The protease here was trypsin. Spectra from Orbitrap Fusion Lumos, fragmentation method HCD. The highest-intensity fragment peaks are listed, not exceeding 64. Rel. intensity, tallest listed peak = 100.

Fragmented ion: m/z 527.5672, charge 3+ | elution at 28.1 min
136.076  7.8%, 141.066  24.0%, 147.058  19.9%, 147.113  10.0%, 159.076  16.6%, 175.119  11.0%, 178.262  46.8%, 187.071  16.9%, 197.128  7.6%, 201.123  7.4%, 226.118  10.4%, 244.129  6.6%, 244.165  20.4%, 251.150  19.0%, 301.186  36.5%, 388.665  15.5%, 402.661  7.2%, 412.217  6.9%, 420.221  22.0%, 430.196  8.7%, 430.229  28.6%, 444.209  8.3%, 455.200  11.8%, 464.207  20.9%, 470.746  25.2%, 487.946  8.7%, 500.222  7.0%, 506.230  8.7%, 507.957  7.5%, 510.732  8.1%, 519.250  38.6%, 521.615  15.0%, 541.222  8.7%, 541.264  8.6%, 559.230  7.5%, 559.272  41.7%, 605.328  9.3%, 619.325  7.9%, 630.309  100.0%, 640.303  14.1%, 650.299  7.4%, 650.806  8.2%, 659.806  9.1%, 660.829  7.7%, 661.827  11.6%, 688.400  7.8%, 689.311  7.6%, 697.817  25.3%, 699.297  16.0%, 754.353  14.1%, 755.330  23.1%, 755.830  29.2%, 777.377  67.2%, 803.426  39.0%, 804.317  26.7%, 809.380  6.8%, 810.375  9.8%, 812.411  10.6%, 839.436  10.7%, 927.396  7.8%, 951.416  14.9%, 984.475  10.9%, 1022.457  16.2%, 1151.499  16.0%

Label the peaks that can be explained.
y1 +K = 147.113 | y2 +P = 244.165 | y3 +G = 301.186 | y4 +E = 430.229 | y5 +E = 559.272 | y6 +A = 630.309 | y7 +F = 777.377 | y8 +C[+71.0371] = 951.416 | y9 +A = 1022.457 | y10 +E = 1151.499 | y11++ +K = 640.303 | y12++ +D = 697.817 | y13++ +D = 755.330 | b2 +AD = 187.071 | b4 +DK = 430.196 | b5 +E = 559.230 | b7 +AC[+71.0371] = 804.317 | b7++ = 402.661 | y4-H2O = 412.217 | y5-H2O = 541.264 | b5-H2O = 541.222 | a2 = 159.076 | int(DK) = 244.129 | int(DKEA) = 444.209 | y13++ M+1 = 755.830

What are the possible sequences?
ADDKEAC[+71.0371]FAEEGPK [90%]

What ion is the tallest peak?
The ion observed at m/z 630.309 is y6. It represents the last 6 residues (AEEGPK), charge 1+.

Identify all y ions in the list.
y1, y2, y3, y4, y5, y6, y7, y8, y9, y10, y11, y12 and y13.